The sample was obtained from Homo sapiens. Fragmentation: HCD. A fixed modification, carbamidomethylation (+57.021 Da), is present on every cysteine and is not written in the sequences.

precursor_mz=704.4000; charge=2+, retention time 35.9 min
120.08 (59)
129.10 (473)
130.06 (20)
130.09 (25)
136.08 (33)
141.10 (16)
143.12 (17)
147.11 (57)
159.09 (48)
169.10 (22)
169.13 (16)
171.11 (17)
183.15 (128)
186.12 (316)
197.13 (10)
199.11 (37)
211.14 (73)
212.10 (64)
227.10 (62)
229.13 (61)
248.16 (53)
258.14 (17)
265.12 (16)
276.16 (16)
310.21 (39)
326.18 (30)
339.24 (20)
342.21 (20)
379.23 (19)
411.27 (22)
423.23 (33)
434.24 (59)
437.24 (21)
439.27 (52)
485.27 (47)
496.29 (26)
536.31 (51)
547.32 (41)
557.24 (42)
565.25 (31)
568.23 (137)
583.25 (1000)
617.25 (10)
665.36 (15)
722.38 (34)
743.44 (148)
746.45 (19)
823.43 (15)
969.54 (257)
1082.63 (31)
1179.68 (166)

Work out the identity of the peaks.
mz,ion
129.10,y1-H2O
969.54,y8
1179.68,y10
743.44,y6
212.10,b2-NH3
229.13,b2
434.24,y3
147.11,y1
248.16,y2
439.27,b4
536.31,internal PEPVL
159.09,imm(W)
485.27,y8++
547.32,y4
310.21,internal PVL
722.38,internal PEPVLW
423.23,internal PEPV
1082.63,y9
326.18,b3
496.29,internal PVLW
130.09,y1-NH3
411.27,a4
437.24,internal PLPE
339.24,internal KPL
665.36,b6

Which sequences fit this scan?
[+43.0058]-GKPLPEPVLWTK
Probability correct: 0.90